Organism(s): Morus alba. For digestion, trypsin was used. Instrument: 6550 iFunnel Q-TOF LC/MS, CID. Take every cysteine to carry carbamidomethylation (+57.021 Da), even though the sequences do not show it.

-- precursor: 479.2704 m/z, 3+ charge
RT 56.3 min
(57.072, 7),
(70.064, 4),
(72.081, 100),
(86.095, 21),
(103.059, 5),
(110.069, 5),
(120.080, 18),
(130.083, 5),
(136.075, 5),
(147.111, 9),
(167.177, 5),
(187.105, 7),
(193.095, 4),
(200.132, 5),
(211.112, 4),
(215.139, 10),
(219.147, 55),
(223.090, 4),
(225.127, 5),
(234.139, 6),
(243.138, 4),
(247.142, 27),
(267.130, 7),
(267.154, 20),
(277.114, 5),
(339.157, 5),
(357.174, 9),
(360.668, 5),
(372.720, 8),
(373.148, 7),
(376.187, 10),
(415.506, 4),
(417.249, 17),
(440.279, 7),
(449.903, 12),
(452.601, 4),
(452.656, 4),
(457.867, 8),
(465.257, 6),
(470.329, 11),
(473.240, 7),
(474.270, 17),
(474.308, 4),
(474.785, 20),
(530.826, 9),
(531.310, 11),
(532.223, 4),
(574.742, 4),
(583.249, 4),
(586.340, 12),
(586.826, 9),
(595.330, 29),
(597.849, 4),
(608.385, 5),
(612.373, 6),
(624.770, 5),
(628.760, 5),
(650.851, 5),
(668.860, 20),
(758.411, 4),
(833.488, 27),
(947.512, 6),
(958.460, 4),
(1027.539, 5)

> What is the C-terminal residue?
Lysine, i.e. K.

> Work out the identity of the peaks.
imm P (70.064); imm V (72.081); imm L/I (86.095); imm H (110.069); imm F (120.080); y1 (147.111); a2 (219.147); b2 (247.142); internal EIN (357.174); b3 (376.187); y7++ (417.249); y8-H2O++ (465.257); y4 (470.329); y8++ (474.270); y10-NH3++ (586.826); y10++ (595.330); y11++ (668.860); y7 (833.488)

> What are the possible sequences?
VFEINPEHPIIK (99%)